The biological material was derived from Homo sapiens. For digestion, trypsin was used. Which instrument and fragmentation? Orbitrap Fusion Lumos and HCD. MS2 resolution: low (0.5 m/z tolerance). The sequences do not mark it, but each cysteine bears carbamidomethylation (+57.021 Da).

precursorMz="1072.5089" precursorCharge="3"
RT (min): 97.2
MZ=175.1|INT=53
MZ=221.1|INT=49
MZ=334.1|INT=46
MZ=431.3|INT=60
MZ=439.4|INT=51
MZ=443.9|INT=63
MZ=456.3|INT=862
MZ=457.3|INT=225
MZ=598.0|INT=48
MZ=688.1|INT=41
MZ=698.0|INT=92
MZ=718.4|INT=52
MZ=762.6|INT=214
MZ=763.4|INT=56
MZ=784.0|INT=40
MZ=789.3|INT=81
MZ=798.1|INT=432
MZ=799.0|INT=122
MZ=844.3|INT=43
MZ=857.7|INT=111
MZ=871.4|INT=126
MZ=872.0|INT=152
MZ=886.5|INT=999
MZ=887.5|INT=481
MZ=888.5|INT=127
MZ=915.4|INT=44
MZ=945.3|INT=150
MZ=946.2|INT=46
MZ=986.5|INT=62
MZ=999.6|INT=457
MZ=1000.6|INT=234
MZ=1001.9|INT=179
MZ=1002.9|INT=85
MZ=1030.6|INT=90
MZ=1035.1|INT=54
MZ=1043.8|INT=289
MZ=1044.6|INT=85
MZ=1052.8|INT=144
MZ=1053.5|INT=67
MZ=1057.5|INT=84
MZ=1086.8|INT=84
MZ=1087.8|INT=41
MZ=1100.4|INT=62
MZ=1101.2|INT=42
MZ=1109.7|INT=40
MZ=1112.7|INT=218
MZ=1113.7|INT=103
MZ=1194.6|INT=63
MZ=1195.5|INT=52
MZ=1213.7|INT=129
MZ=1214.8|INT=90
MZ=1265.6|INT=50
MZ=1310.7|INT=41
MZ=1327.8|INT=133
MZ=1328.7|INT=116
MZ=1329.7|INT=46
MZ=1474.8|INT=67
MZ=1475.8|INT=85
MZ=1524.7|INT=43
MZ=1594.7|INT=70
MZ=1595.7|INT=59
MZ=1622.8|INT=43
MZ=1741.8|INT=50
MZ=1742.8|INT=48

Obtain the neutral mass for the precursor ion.
(m/z − 1.00728) × 3 = 3214.505 Da.

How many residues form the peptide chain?
29 residues.

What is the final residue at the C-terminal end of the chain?
The residue is arginine (R).

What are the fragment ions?
175.1 is y1, 456.3 is y4, 718.4 is y6, 886.5 is y8, 443.9 is y8++, 999.6 is y9, 1112.7 is y10, 1213.7 is y11, 1327.8 is y12, 1474.8 is y13, 221.1 is b2, 334.1 is b3, 844.3 is b7, 915.4 is b8, 986.5 is b9, 1057.5 is b10, 1194.6 is b11, 598.0 is b11++, 1265.6 is b12, 698.0 is b13++, 762.6 is b14++, 1594.7 is b15, 798.1 is b15++, 1741.8 is b16, 871.4 is b16++, 945.3 is b17++, 1001.9 is b18++, 1052.8 is b19++, 439.4 is y4-NH3, 1043.8 is b19-H2O++, 457.3 is y4 M+1, 887.5 is y8 M+1, 1000.6 is y9 M+1, 1113.7 is y10 M+1, 1195.5 is b11 M+1, 1214.8 is y11 M+1, 1328.7 is y12 M+1, 1595.7 is b15 M+1, 1742.8 is b16 M+1

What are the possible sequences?
GYLEDEHAAAHAEEAFFNTILPAFDPALR, 90%

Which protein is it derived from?
C->U-editing enzyme APOBEC-2 (APOBEC2, Q9Y235), residues 88 to 116.

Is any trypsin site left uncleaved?
No.